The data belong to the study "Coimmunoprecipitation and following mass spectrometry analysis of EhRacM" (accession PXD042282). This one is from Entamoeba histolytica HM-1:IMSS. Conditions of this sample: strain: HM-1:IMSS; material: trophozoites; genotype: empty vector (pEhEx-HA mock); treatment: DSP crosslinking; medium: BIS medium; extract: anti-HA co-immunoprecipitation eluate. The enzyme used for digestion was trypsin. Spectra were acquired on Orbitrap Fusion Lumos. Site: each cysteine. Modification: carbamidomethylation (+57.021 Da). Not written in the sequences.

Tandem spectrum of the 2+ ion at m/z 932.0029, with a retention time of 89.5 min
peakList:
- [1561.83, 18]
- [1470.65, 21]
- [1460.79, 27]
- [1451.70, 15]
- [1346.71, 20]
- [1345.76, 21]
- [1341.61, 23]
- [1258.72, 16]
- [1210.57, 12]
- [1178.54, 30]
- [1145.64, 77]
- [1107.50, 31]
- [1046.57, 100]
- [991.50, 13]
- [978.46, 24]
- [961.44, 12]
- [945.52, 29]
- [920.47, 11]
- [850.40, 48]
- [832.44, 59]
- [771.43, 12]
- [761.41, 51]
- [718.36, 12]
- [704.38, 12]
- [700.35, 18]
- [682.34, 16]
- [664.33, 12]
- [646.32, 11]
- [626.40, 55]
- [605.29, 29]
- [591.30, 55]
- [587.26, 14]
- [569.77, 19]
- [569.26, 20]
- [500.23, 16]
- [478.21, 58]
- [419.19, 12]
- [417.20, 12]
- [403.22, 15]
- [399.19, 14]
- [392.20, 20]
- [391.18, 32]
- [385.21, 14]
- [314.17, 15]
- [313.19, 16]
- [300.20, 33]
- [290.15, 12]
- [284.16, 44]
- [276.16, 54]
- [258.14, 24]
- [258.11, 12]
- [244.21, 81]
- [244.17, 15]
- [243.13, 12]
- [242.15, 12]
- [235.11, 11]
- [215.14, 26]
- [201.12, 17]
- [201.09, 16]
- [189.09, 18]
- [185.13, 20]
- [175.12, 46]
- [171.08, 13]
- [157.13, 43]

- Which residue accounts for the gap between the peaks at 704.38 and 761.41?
  Taking the difference yields 57.03, in agreement with glycine (G), residue mass 57.02.

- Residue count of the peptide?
  The peptide is 18 residues long.

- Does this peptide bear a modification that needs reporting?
  Modified: yes (deamidation on N16).

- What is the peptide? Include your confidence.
  STLTDSLVTLAGIISN(+0.98)EK - 99%

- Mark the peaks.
  1046.57	y10
1145.64	y11
832.44	y8
478.21	y4
591.30	y5
276.16	y2
761.41	y7
284.16	b3-H2O
157.13	int LA-CO
391.18	y3
945.52	y9
1460.79	y14
215.14	int TL
258.14	y2-H2O
1345.76	y13
185.13	int LA
189.09	b2
1561.83	y15
700.35	b7-H2O
201.12	int SL
1258.72	y12
500.23	b5-H2O
403.22	b4
587.26	b6-H2O
385.21	b4-H2O
171.08	b2-H2O
718.36	b7
704.38	y6
417.20	int LTDS
242.15	int LAG

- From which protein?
  Elongation factor 2 (EHI_166810, B1N306), residues 33 to 50; it is shared, with other genes numbering 2.

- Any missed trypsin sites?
  No missed sites.

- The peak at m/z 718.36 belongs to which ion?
  The ion b7 gives the peak at m/z 718.36; it corresponds to the first 7 residues (STLTDSL), charge 1+.